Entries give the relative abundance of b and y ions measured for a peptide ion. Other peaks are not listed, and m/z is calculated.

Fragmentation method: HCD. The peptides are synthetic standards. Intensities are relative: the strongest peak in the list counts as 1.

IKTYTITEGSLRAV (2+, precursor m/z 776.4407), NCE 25
189.123 : 0.030 y(2)
242.186 : 0.580 b(2)
343.234 : 0.210 b(3)
345.224 : 0.070 y(3)
458.309 : 0.040 y(4)
506.297 : 0.090 b(4)
545.341 : 0.050 y(5)
602.362 : 0.260 y(6)
607.345 : 0.110 b(5)
682.383 : 0.300 b(12)^2+
717.901 : 0.180 b(13)^2+
719.899 : 0.430 y(13)^2+
731.405 : 0.180 y(7)
821.477 : 0.060 b(7)
832.452 : 0.670 y(8)
945.536 : 0.320 y(9)
950.519 : 0.090 b(8)
1046.584 : 0.440 y(10)
1209.647 : 0.360 y(11)
1310.695 : 1.000 y(12)

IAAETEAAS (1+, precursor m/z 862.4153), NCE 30
185.128 : 0.398 b(2)
256.166 : 0.785 b(3)
385.208 : 0.753 b(4)
486.256 : 0.774 b(5)
615.298 : 1.000 b(6)
686.336 : 0.871 b(7)

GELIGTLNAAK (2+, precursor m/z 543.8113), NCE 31
147.113 : 0.190 y(1)
187.071 : 0.340 b(2)
218.150 : 0.060 y(2)
289.187 : 0.040 y(3)
300.155 : 0.540 b(3)
394.237 : 0.030 y(8)^2+
403.230 : 0.060 y(4)
413.239 : 0.030 b(4)
450.779 : 0.010 y(9)^2+
516.314 : 0.070 y(5)
617.362 : 0.100 y(6)
674.383 : 1.000 y(7)
787.467 : 0.360 y(8)
900.551 : 0.100 y(9)
940.510 : 0.010 b(10)

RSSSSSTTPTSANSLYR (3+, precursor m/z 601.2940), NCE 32
175.119 : 0.080 y(1)
338.182 : 0.060 y(2)
418.204 : 0.040 b(4)
451.266 : 0.090 y(3)
456.233 : 0.010 y(8)^2+
496.736 : 0.040 b(10)^2+
504.759 : 0.690 y(9)^2+
538.298 : 0.160 y(4)
540.252 : 0.030 b(11)^2+
555.283 : 0.030 y(10)^2+
592.269 : 0.220 b(6)
652.341 : 0.380 y(5)
676.308 : 0.140 b(14)^2+
693.316 : 0.390 b(7)
723.378 : 0.300 y(6)
794.364 : 1.000 b(8)
810.410 : 0.620 y(7)
911.458 : 0.400 y(8)
992.464 : 0.080 b(10)
1008.511 : 0.860 y(9)
1109.559 : 0.030 y(10)

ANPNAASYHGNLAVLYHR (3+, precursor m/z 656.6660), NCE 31
175.119 : 0.264 y(1)
186.087 : 0.517 b(2)
238.124 : 0.033 y(3)^2+
283.140 : 0.297 b(3)
294.666 : 0.044 y(4)^2+
312.178 : 0.154 y(2)
344.200 : 0.055 y(5)^2+
379.719 : 0.022 y(6)^2+
397.183 : 0.011 b(4)
468.220 : 0.022 b(5)
475.241 : 0.396 y(3)
521.793 : 0.033 y(9)^2+
588.325 : 0.571 y(4)
590.323 : 0.374 y(10)^2+
671.854 : 0.077 y(11)^2+
687.394 : 0.494 y(5)
715.370 : 0.319 y(12)^2+
750.889 : 0.439 y(13)^2+
758.431 : 0.527 y(6)
786.408 : 0.583 y(14)^2+
843.429 : 0.692 y(15)^2+
871.515 : 0.165 y(7)
891.955 : 1.000 y(16)^2+
985.558 : 0.143 y(8)
1042.579 : 0.583 y(9)
1179.638 : 0.264 y(10)
1342.702 : 0.077 y(11)
1429.734 : 0.099 y(12)
1500.771 : 0.022 y(13)

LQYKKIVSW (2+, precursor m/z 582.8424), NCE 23
205.097 : 0.360 y(1)
242.150 : 0.950 b(2)
292.129 : 0.940 y(2)
391.198 : 0.090 y(3)
405.213 : 0.120 b(3)
437.281 : 0.100 b(7)^2+
462.271 : 0.160 y(7)^2+
480.797 : 0.430 b(8)^2+
504.282 : 0.020 y(4)
526.300 : 0.420 y(8)^2+
661.403 : 0.080 b(5)
760.472 : 0.190 y(6)
774.487 : 0.190 b(6)
873.556 : 0.630 b(7)
923.535 : 1.000 y(7)
960.588 : 0.170 b(8)

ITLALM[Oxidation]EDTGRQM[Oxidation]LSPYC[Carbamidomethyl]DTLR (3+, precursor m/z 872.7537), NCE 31
175.119 : 0.444 y(1)
215.139 : 1.000 b(2)
328.223 : 0.222 b(3)
389.251 : 0.556 y(3)
399.260 : 0.556 b(4)
462.716 : 0.222 y(7)^2+
664.308 : 0.222 y(5)
778.371 : 0.074 y(12)^2+
806.882 : 0.222 y(13)^2+
827.372 : 0.074 y(6)
857.406 : 1.000 y(14)^2+
914.919 : 0.407 y(15)^2+
924.424 : 1.000 y(7)
979.441 : 0.926 y(16)^2+
1011.456 : 0.481 y(8)
1052.958 : 1.000 y(17)^2+
1109.500 : 0.593 y(18)^2+
1124.541 : 0.222 y(9)
1145.019 : 0.704 y(19)^2+
1201.561 : 0.370 y(20)^2+
1252.085 : 0.111 y(21)^2+